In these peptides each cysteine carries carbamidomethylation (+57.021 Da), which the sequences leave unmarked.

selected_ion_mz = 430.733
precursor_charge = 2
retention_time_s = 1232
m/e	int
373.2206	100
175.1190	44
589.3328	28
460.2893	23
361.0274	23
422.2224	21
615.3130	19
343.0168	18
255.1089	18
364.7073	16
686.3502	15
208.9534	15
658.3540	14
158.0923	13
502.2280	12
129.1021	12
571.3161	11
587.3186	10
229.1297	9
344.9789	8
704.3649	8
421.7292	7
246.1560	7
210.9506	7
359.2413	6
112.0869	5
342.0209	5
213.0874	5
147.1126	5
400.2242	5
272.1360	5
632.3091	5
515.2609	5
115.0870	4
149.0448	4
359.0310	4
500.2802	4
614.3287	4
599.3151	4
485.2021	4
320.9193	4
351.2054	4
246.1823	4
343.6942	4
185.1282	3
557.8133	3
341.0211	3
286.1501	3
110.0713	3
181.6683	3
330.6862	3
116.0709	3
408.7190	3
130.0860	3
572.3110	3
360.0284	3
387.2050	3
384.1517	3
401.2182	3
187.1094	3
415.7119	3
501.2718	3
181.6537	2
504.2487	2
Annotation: [(175.1190, "y(1)"), (246.1560, "y(2)"), (359.2413, "y(3)"), (460.2893, "y(4)"), (589.3328, "y(5)"), (373.2206, "y(6)²⁺"), (272.1360, "b(2)"), (502.2280, "b(4)"), (615.3130, "b(5)"), (686.3502, "b(6)"), (158.0923, "y(1)-NH3"), (229.1297, "y(2)-NH3"), (571.3161, "y(5)-H2O"), (572.3110, "y(5)-NH3"), (364.7073, "y(6)-NH3²⁺"), (255.1089, "b(2)-NH3"), (384.1517, "b(3)-NH3"), (485.2021, "b(4)-NH3"), (587.3186, "a(5)"), (658.3540, "a(6)"), (421.7292, "prec-H2O²⁺"), (422.2224, "prec-NH3²⁺"), (185.1282, "internal-LA"), (286.1501, "internal-RE"), (112.0869, "R-NH3 immonium")]
Rank 1: DRETLAR [0.99]
Theoretical neutral mass: 859.4512 Da
Share of listed intensity explained: 66%
From protein: 2-oxoglutarate oxidoreductase subunit KorA (korA, O53182)
Protein positions: 459-465
Species: Mycobacterium tuberculosis
Measured neutral mass: 859.451 Da

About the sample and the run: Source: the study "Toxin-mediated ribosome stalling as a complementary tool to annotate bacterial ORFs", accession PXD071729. The origin of the sample is Mycobacterium tuberculosis H37Rv. The protein sample was treated with trypsin for digestion. MS used: Orbitrap Eclipse.